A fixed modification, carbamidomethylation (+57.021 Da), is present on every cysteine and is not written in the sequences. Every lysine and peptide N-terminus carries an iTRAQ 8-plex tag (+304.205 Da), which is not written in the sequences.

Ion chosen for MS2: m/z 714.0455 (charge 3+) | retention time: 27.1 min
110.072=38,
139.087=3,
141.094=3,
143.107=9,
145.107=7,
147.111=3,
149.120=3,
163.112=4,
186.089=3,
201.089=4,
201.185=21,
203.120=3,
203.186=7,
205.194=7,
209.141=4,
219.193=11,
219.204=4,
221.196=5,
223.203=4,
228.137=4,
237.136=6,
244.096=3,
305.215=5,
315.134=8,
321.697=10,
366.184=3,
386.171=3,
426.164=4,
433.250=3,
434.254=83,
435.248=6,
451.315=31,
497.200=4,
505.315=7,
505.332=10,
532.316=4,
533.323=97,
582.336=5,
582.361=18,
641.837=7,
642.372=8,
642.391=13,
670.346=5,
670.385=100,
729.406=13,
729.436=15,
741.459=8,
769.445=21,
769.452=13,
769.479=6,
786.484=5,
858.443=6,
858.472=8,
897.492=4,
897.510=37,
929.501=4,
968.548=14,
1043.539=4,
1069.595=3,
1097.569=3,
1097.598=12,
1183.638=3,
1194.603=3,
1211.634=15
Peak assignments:
y(1) +K 451.315
y(2) +M 582.361
y(3) +F 729.436
y(4) +E 858.472
y(5) +A 929.501
y(6) +N 1043.539
b(1) +E 434.254
b(2) +V 533.323
b(3) +H 670.385
b(4) +V 769.452
b(5) +Q 897.510
b(6) +A 968.548
b(7) +E 1097.598
b(8) +N 1211.634
b(9)^2 +A 641.837
b(8)-17 1194.603
a(2) 505.332
a(3) 642.391
a(4) 741.459
a(7) 1069.595
a(8) 1183.638
internal NA 186.089
internal AE 201.089
internal VH-28 209.141
internal VH 237.136
internal AENA 386.171
imm(H) 110.072
tag ion 305.215
Interpretation: EVHVQAENAEFMK
Estimated probability: 99%
Modifications: only the fixed ones
Monoisotopic mass: 2139.1244 Da
Explained intensity: 71%
Bond coverage: 12 of 12
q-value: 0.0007
Protein's organism: Felis catus
Order not shown by the fragments: none

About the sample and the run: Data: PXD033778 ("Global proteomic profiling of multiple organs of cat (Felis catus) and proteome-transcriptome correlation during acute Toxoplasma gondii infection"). Species: Felis catus. Experimental condition: time: 7 days post-infection. The peptides result from digestion with trypsin. Instrument = TripleTOF 5600.